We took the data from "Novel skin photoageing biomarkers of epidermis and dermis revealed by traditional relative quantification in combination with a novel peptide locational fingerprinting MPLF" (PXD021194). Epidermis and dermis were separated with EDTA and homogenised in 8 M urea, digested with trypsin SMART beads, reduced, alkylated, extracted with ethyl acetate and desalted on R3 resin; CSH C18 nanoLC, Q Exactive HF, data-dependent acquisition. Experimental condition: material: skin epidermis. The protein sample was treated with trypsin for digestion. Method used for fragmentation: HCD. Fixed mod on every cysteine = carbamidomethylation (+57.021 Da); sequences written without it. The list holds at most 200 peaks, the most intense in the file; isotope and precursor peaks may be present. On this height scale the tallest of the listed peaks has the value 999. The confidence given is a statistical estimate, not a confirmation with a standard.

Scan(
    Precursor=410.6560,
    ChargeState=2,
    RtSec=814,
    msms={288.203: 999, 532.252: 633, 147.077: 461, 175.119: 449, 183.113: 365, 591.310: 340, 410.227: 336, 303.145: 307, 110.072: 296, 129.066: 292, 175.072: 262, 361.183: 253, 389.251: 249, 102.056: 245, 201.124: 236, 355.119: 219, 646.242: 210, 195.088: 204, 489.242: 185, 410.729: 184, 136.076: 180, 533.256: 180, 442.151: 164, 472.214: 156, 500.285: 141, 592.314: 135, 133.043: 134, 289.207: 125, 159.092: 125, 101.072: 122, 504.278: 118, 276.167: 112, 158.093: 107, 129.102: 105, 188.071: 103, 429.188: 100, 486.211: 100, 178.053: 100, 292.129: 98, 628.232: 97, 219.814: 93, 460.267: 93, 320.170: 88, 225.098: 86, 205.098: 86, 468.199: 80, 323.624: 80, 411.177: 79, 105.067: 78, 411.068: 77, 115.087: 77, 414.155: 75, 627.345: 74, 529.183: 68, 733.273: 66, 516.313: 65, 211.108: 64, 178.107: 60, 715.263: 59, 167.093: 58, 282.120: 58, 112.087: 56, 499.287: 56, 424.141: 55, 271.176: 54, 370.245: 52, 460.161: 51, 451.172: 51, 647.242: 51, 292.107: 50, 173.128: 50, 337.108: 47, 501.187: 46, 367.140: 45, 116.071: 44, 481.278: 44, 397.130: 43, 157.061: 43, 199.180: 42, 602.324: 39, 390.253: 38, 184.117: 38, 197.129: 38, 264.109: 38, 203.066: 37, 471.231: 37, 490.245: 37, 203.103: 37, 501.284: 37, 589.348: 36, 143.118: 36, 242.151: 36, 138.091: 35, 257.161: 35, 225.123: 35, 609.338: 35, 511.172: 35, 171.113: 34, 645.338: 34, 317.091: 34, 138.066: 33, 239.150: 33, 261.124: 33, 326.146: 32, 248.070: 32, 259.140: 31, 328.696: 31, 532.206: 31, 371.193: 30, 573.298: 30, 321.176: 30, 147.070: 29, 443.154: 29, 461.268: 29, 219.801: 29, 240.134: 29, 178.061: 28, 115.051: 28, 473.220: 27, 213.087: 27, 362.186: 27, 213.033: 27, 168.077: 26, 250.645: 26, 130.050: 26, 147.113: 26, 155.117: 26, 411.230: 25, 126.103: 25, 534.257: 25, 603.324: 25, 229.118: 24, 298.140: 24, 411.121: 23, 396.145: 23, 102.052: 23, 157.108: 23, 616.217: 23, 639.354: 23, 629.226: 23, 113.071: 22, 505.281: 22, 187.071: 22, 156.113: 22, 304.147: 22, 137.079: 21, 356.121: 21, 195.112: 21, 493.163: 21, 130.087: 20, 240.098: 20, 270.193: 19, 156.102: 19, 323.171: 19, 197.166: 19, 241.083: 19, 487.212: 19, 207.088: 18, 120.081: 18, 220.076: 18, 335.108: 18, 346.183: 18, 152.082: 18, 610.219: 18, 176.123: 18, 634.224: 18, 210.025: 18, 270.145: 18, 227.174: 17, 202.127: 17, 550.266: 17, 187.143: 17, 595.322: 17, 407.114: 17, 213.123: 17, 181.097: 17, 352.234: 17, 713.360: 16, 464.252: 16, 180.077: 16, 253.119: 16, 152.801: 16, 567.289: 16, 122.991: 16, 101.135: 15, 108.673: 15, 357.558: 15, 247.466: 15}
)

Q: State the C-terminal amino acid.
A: W, tryptophan.

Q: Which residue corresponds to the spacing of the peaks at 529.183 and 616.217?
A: It works out to 87.034, which fits serine (S) (residue mass 87.032).

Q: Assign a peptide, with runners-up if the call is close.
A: SSCGHSW
P(correct): 99%

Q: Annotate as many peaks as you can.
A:
a2: 147.077
imm(H): 110.072
b2: 175.072
int. CGH: 355.119
y5: 646.242
int. SCGH: 442.151
imm(C(cam)): 133.043
imm(W): 159.092
y3: 429.188
y4: 486.211
y2: 292.129
y5-H2O: 628.232
y1: 205.098
y4-H2O: 468.199
y5^2: 323.624
y3-H2O: 411.177
b5: 529.183
y6: 733.273
y6-H2O: 715.263
int. GHS: 282.120
y5 isotope: 647.242
a5: 501.187
y6^2: 367.140
b2-H2O: 157.061
int. GHS-H2O: 264.109
b5-H2O: 511.172
b3-H2O: 317.091
int. SCGH isotope: 443.154
b6: 616.217
int. CGH isotope: 356.121
y4 isotope: 487.212

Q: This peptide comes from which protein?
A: Filaggrin-2 (FLG2, Q5D862), residues 184 to 190.

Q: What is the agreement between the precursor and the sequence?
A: The deviation from the calculated m/z of 410.6558 is +0.6 ppm.

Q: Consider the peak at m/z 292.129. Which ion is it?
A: The peak at m/z 292.129 belongs to y2, i.e. the last 2 residues (SW), charge 1+.